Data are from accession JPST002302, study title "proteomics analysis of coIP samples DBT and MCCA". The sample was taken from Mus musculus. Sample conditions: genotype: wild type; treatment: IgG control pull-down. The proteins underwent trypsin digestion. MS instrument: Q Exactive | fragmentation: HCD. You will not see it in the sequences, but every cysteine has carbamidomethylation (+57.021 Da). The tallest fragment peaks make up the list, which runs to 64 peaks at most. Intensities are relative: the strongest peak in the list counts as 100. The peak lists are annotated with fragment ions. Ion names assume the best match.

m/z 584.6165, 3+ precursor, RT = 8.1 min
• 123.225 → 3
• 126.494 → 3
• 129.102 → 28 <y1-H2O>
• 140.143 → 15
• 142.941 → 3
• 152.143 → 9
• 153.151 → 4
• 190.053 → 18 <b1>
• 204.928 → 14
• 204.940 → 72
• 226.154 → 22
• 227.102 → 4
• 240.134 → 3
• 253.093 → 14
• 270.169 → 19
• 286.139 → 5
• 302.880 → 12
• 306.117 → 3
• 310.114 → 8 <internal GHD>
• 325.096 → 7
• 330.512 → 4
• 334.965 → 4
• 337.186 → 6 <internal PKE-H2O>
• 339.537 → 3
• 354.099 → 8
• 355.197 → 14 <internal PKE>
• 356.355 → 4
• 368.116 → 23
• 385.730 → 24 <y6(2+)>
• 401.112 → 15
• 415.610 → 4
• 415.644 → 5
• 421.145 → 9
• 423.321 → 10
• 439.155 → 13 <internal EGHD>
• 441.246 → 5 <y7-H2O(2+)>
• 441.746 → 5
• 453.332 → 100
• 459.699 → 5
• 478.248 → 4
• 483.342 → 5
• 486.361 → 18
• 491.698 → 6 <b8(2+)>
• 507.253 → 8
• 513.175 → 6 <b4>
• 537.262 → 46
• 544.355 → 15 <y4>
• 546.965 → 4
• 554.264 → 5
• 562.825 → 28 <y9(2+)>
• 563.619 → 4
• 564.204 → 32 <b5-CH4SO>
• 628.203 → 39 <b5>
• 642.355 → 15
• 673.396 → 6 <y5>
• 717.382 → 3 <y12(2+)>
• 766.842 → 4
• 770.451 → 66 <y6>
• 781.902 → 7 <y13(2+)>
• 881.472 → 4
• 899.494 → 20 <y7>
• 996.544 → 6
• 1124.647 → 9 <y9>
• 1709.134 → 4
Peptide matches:
1. [Acetyl]-M[Oxidation]EGHDPKEPEQLRK (confident)
Elemental formula: C73H118N22O26S; Calculated mass: 1750.8308 Da; Mass error: -1.8 ppm; Neutral mass: 1750.828 Da